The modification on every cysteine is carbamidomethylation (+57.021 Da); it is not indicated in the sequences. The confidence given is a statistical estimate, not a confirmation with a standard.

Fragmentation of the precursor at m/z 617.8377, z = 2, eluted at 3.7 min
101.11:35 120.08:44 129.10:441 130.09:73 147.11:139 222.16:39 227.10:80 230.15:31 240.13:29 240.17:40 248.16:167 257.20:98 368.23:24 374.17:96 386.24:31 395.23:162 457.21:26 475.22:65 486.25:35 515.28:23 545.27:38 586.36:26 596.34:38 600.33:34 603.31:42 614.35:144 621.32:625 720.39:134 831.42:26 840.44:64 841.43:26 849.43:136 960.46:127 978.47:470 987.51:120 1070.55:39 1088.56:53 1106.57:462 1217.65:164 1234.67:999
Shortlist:
1) KKEEVPEFTK - 99%
Mods: none
Elemental formula: C56H91N13O18
Monoisotopic mass: 1233.6605 Da
Precursor error: +0.3 ppm
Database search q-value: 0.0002
Neutral mass: 1233.661 Da
Order not fixed by the main ion series: P6-E7
Peak identities:
a1: 101.11
immonium F: 120.08
y1-H2O: 129.10
y1-NH3: 130.09
y1: 147.11
internal-PE: 227.10
y2-H2O: 230.15
b2-NH3: 240.17
y2: 248.16
b2: 257.20
b3-H2O: 368.23
internal-PEF: 374.17
b3: 386.24
y3: 395.23
internal-PEFT: 475.22
internal-KEEV: 486.25
b4: 515.28
y9-NH3++: 545.27
a5: 586.36
b5-H2O: 596.34
y5-H2O: 603.31
b5: 614.35
y5: 621.32
y6: 720.39
y7-H2O: 831.42
b7: 840.44
y7: 849.43
y8-H2O: 960.46
y8: 978.47
b8: 987.51
b9-H2O: 1070.55
b9: 1088.56
y9: 1106.57
parent: 1234.67

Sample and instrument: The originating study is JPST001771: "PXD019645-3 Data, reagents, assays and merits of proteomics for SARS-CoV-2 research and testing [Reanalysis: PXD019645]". Recorded for this sample: material: cells. Enzyme used for proteolysis: trypsin. For these measurements the instrument was Orbitrap Fusion Lumos.